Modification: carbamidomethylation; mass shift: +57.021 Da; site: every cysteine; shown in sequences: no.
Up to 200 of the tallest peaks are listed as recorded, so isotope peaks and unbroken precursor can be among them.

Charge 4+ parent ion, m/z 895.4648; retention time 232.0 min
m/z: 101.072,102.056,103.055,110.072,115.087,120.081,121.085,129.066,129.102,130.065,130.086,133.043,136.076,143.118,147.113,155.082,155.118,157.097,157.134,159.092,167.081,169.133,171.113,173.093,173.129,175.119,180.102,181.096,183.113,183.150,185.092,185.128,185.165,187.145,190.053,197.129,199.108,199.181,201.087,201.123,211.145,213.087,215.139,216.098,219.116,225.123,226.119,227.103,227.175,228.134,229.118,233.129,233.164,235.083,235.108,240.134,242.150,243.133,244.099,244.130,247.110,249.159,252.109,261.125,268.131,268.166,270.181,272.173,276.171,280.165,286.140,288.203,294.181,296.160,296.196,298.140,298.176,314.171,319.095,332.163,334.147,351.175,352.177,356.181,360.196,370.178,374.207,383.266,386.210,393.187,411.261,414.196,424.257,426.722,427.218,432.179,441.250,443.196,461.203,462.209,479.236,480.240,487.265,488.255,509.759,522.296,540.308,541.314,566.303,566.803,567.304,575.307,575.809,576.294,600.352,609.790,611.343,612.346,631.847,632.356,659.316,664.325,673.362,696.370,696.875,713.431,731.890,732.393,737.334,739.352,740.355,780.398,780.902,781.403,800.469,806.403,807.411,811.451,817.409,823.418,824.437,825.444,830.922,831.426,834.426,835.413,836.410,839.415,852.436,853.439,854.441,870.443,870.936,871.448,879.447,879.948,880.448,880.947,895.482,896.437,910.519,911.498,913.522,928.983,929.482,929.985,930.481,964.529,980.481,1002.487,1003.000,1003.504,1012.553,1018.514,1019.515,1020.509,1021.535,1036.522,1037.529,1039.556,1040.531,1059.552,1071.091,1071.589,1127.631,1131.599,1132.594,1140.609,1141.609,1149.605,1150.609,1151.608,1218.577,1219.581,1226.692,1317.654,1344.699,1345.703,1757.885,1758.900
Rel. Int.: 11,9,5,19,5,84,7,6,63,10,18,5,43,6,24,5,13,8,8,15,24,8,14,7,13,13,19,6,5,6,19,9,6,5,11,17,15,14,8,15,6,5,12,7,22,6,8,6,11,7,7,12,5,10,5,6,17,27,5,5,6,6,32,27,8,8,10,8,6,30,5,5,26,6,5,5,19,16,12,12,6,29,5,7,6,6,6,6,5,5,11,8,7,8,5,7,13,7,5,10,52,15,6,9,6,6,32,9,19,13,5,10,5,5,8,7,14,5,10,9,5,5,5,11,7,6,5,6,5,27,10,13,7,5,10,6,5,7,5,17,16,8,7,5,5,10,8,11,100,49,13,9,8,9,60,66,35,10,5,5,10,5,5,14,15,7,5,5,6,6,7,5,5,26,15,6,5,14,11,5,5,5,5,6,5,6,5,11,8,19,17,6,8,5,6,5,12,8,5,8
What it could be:
1) NHVQPYIPSILEALM(+15.99)VPTSQGFTEVRDVFFK (99%)
Chemical formula: C165H252N40O47S | Bond coverage: 23 of 30 | Source protein: Protein Niban 2 (NIBAN2, Q96TA1) | Location: 337-367 | Protein's organism: Homo sapiens | Neutral mass: 3577.830 Da | Stretches of unproven order: N1-H2, P8-S9, L14-M15, S19-Q20, G21-F22, R26-V28
Ion assignments: imm Q at 101.072, imm E at 102.056, imm H at 110.072, imm F at 120.081, imm F M+1 at 121.085, y1-H2O at 129.102, y1-NH3 at 130.086, imm Y at 136.076, y1 at 147.113, int. PS-CO at 157.097, int. AL-CO at 157.134, int. PS-H2O at 167.081, int. VP-CO at 169.133, int. PT-CO at 171.113, int. EA-CO at 173.093, int. SI-CO at 173.129, int. PT-H2O at 181.096, int. SI-H2O at 183.113, int. IP-CO at 183.150, int. PS at 185.092, int. AL at 185.128, int. VP at 197.129, int. PT at 199.108, int. IL-CO at 199.181, int. EA at 201.087, int. SI at 201.123, int. IP at 211.145, int. LE-CO at 215.139, int. SQ at 216.098, int. M(+15.99)V-CO at 219.116, int. LE-H2O at 225.123, int. QP at 226.119, int. IL at 227.175, int. VQ at 228.134, int. EV at 229.118, int. PY-CO at 233.129, b2-NH3 at 235.083, int. LE at 243.133, int. M(+15.99)V at 247.110, b2 at 252.109, int. PY at 261.125, int. PTS-H2O at 268.131, y2-H2O at 276.171, int. IPS-H2O at 280.165, int. PTS at 286.140, y2 at 294.181, int. LEA-H2O at 296.160, int. IPS at 298.176, int. LEA at 314.171, int. ALM(+15.99) at 332.163, b3-NH3 at 334.147, b3 at 351.175, b3 M+1 at 352.177, int. LM(+15.99)V at 360.196, b6++ at 370.178, int. PYI at 374.207, int. IPSI at 411.261, int. PTSQ at 414.196, b7++ at 426.722, y3 at 441.250, b4-NH3 at 462.209, b4 at 479.236, b4 M+1 at 480.240, b9-H2O++ at 509.759, b10-H2O++ at 566.303, b10-H2O++ M+1 at 566.803, b10-H2O++ M+2 at 567.304, b10++ at 575.307, b10++ M+1 at 575.809, b5 at 576.294, int. PSILEA at 611.343, int. PSILEA M+1 at 612.346, b11++ at 631.847, b12++ at 696.370, b12++ M+1 at 696.875, b13++ at 731.890, b13++ M+1 at 732.393, b6 at 739.352, b6 M+1 at 740.355, y13++ at 780.398, y13++ M+1 at 780.902, y13++ M+2 at 781.403, y6 at 811.451, a7 at 824.437, a7 M+1 at 825.444, y14++ at 830.922, y14++ M+1 at 831.426, b7-H2O at 834.426, b7-NH3 at 835.413, b7-NH3 M+1 at 836.410, b7 at 852.436, b7 M+1 at 853.439, b7 M+2 at 854.441, y15-H2O++ at 870.443, y15++ at 879.447, y15++ M+1 at 879.948, y15++ M+2 at 880.448, y15++ M+3 at 880.947, y7 at 910.519, y16++ at 928.983, y16++ M+1 at 929.482, y16++ M+2 at 929.985, y16++ M+3 at 930.481, b9-H2O at 1018.514, b9-H2O M+1 at 1019.515, b9 at 1036.522, b9 M+1 at 1037.529, y8 at 1039.556, b10-H2O at 1131.599, b10-H2O M+1 at 1132.594, y9 at 1140.609, y9 M+1 at 1141.609, b10 at 1149.605, b10 M+1 at 1150.609, b10 M+2 at 1151.608, y11 at 1344.699, y11 M+1 at 1345.703, y15 at 1757.885, y15 M+1 at 1758.900

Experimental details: The biological material was derived from Homo sapiens. Sample conditions: material: primary fibroblasts; treatment: interleukin 1-beta; extract: cytoplasmic fraction; method: Q Exactive, data-dependent, label-free. The peptides come from proteins digested with trypsin. The fragments were produced by HCD.